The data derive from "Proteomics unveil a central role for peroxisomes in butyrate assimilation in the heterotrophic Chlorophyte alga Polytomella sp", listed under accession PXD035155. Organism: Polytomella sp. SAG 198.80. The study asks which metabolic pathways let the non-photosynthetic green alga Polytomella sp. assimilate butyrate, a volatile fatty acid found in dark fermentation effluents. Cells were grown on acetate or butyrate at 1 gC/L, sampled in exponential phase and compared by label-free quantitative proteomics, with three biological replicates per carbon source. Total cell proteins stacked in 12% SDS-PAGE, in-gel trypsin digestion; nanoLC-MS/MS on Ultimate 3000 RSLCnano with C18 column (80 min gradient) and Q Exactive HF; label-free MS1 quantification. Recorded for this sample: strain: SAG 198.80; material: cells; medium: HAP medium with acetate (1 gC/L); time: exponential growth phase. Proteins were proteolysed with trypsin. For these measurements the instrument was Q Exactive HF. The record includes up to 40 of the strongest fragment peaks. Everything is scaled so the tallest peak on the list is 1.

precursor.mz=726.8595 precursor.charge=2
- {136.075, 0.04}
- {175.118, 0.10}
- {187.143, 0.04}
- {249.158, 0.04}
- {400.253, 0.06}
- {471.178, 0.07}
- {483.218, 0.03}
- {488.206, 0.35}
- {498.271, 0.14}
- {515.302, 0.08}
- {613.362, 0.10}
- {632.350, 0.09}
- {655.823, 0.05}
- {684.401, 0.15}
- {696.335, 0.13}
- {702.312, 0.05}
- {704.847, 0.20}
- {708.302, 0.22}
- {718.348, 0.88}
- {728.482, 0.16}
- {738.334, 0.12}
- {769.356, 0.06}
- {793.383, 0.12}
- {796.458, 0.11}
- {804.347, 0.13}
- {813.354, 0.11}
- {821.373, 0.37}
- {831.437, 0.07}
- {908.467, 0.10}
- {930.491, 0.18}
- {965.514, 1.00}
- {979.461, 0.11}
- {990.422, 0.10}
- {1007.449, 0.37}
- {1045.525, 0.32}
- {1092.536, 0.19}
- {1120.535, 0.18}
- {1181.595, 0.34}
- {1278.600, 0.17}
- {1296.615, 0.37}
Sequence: RDTDGYIWITGR
Confidence: very high
Monoisotopic mass: 1451.7157 Da
Share of listed intensity explained: 66%
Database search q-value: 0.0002
Protein match: Acetyl-coenzyme A synthetase (PPAR00522_LOCUS11893, A0A6U0VSC6)
Position in protein: 526-537
Observed mass: 1451.704 Da
Marked peaks: imm. Y at 136.08, y1 at 175.12, b4-17 at 471.18, b4 at 488.21, y5 at 632.35, precursor-17(2+) at 718.35, a7 at 793.38, b7-17 at 804.35, b7 at 821.37, y8 at 965.51, a8 at 979.46, b8-17 at 990.42, b8 at 1007.45, a9 at 1092.54, b9 at 1120.54, y10 at 1181.60, b11 at 1278.60, y11 at 1296.62